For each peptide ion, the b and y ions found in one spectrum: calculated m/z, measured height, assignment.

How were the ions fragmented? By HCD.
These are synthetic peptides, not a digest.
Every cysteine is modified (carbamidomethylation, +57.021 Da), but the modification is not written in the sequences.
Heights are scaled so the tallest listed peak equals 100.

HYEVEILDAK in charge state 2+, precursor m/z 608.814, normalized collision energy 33
147.113 <59> = y1; 218.150 <100> = y2; 301.130 <95> = b2; 333.177 <45> = y3; 386.187 <3> = b6^2; 430.172 <22> = b3; 442.729 <4> = b7^2; 446.261 <27> = y4; 529.241 <24> = b4; 559.345 <15> = y5;
658.283 <50> = b5; 688.388 <19> = y6; 771.367 <52> = b6; 787.456 <16> = y7; 884.451 <18> = b7; 916.499 <52> = y8; 999.478 <38> = b8; 1070.515 <6> = b9; 1079.562 <47> = y9

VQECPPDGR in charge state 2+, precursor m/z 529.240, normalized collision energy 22
175.119 <1> = y1; 228.134 <92> = b2; 232.140 <13> = y2; 271.140 <3> = y5^2; 347.167 <1> = y3; 351.155 <2> = y6^2; 357.177 <28> = b3; 415.677 <8> = y7^2; 444.220 <5> = y4; 479.706 <30> = y8^2;
517.208 <35> = b4; 541.273 <83> = y5; 614.260 <1> = b5; 701.304 <35> = y6; 711.313 <1> = b6; 826.340 <4> = b7; 830.346 <100> = y7; 883.361 <1> = b8; 958.405 <1> = y8

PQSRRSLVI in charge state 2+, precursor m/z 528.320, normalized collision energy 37
226.119 <69> = b2; 231.170 <38> = y2; 313.180 <61> = b5^2; 356.696 <39> = b6^2; 413.238 <46> = b7^2; 462.772 <100> = b8^2; 587.388 <29> = y5; 830.521 <56> = y7; 924.537 <28> = b8

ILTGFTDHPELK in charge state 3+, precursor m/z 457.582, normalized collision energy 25
147.113 <6> = y1; 227.175 <20> = b2; 243.650 <1> = y4^2; 260.197 <9> = y2; 312.179 <1> = y5^2; 328.223 <1> = b3; 420.217 <4> = y7^2; 486.292 <11> = y4; 493.751 <11> = y8^2; 522.261 <18> = y9^2;
572.785 <100> = y10^2; 623.351 <6> = y5; 629.327 <23> = y11^2; 738.378 <4> = y6; 839.426 <10> = y7; 986.494 <2> = y8; 1043.516 <3> = y9

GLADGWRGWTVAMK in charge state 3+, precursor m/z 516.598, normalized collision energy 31
147.113 <13> = y1; 171.113 <23> = b2; 242.150 <3> = b3; 278.153 <11> = y2; 349.190 <8> = y3; 357.177 <2> = b4; 448.259 <1> = y4; 474.758 <1> = y8^2; 549.307 <2> = y5; 567.797 <1> = y9^2;
596.308 <36> = y10^2; 653.822 <27> = y11^2; 689.340 <100> = y12^2; 792.407 <1> = y7; 1100.527 <11> = b10

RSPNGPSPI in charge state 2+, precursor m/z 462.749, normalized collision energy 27
132.102 <5> = y1; 229.155 <100> = y2; 244.140 <4> = b2; 455.236 <4> = b4; 512.258 <11> = b5; 696.342 <92> = b7

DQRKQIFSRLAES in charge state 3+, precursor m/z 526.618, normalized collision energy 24
106.050 <52> = y1; 244.093 <9> = b2; 264.648 <11> = b4^2; 328.677 <49> = b5^2; 385.219 <84> = b6^2; 458.754 <27> = b7^2; 525.783 <12> = y9^2; 528.289 <43> = b4; 580.320 <7> = b9^2; 636.862 <12> = b10^2;
662.347 <57> = y6; 667.881 <25> = y11^2; 672.381 <49> = b11^2; 736.902 <98> = b12^2; 809.415 <100> = y7; 922.499 <29> = y8

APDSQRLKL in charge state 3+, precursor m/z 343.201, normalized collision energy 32
132.102 <39> = y1; 169.097 <9> = b2; 260.197 <27> = y2; 329.224 <5> = y5^2; 372.740 <20> = y6^2; 430.253 <31> = y7^2; 478.780 <9> = y8^2; 529.382 <18> = y4; 657.441 <20> = y5; 744.473 <82> = y6;
859.500 <100> = y7

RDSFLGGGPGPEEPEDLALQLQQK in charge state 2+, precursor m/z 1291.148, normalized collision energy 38
147.113 <17> = y1; 272.135 <33> = b2; 275.171 <31> = y2; 359.167 <12> = b3; 403.230 <18> = y3; 506.236 <16> = b4; 516.314 <43> = y4; 585.781 <5> = b12^2; 619.320 <42> = b5; 676.341 <19> = b6;
733.363 <29> = b7; 790.384 <62> = b8; 820.863 <16> = b16^2; 828.494 <5> = y7; 877.405 <11> = b17^2; 887.437 <6> = b9; 944.458 <37> = b10; 1170.554 <54> = b12; 1299.596 <100> = b13; 1525.692 <8> = b15;
1640.719 <55> = b16; 1824.840 <10> = b18

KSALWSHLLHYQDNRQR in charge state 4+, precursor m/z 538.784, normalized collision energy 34
175.119 <100> = y1; 287.164 <48> = y4^2; 405.716 <9> = b7^2; 490.239 <24> = y7^2; 493.924 <8> = y11^3; 522.934 <13> = y12^3; 558.768 <34> = y8^2; 584.961 <27> = y13^3; 615.310 <47> = y9^2; 617.320 <12> = b15^3;
622.655 <14> = y14^3; 646.334 <22> = y15^3; 671.852 <40> = y10^2; 675.345 <42> = y16^3; 740.382 <29> = y11^2; 783.898 <41> = y12^2; 876.938 <30> = y13^2; 923.510 <13> = b8

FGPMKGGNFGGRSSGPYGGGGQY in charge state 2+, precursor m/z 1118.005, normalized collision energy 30
182.081 <1> = y1; 205.097 <7> = b2; 302.150 <100> = b3; 310.140 <5> = y2; 367.161 <2> = y3; 424.183 <3> = y4; 433.190 <34> = b4; 481.204 <5> = y5; 538.226 <22> = y6; 561.285 <27> = b5;
618.307 <30> = b6; 647.311 <2> = b13^2; 675.328 <13> = b7; 701.289 <5> = y7; 719.338 <4> = b15^2; 767.865 <2> = b16^2; 789.371 <19> = b8; 798.342 <25> = y8; 849.396 <18> = b17^2; 855.363 <27> = y9;
877.907 <15> = b18^2; 901.914 <42> = y19^2; 906.418 <16> = b19^2; 934.928 <15> = b20^2; 936.440 <18> = b9; 942.395 <7> = y10; 963.439 <17> = b21^2; 967.434 <3> = y20^2; 993.461 <7> = b10; 1015.961 <75> = y21^2;
1027.469 <46> = b22^2; 1029.427 <7> = y11; 1044.471 <34> = y22^2; 1050.483 <3> = b11; 1185.528 <5> = y12; 1206.584 <7> = b12; 1242.550 <14> = y13; 1293.616 <4> = b13; 1299.571 <35> = y14; 1380.648 <9> = b14;
1437.669 <12> = b15; 1446.640 <21> = y15; 1560.683 <7> = y16; 1617.704 <18> = y17; 1674.725 <75> = y18; 1697.785 <5> = b17; 1933.861 <3> = y20